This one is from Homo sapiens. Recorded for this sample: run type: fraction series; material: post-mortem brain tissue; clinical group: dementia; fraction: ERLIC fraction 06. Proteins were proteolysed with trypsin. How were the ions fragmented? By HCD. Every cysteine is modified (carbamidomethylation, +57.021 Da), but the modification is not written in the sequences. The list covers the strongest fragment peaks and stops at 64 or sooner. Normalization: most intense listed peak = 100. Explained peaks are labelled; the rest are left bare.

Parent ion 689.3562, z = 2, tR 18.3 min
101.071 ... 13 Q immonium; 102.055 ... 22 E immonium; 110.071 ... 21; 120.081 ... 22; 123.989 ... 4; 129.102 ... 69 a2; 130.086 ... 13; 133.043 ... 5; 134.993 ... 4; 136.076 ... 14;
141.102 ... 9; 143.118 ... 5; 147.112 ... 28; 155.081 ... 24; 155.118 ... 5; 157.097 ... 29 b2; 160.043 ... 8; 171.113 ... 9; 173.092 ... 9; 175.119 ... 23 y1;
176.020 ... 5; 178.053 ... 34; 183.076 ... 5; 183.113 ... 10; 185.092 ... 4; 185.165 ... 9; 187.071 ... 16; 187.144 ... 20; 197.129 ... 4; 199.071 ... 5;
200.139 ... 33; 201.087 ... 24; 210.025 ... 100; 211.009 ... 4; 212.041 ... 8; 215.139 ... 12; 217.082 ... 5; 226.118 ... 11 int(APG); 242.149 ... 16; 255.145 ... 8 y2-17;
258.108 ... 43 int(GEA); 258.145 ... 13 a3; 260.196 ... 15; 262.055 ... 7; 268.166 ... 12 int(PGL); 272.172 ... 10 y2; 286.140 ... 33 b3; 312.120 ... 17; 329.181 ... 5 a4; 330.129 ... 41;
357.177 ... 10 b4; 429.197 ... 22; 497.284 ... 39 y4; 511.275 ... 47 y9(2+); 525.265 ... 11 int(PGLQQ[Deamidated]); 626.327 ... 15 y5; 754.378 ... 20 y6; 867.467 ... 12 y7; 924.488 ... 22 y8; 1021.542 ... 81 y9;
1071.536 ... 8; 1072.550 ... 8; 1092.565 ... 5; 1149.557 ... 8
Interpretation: VGEAPGLQQ[Deamidated]PQPR 98%
Calculated mass: 1376.7048 Da | Share of listed intensity explained: 47% | Backbone bonds with an ion: 10 of 12 | Protein: Tyrosine-protein kinase ABL2 (ABL2, P42684) | Residues: 8-20 | Precursor neutral mass: 1376.698 Da | Residues whose order the peaks leave open: V1-G2, P10-Q11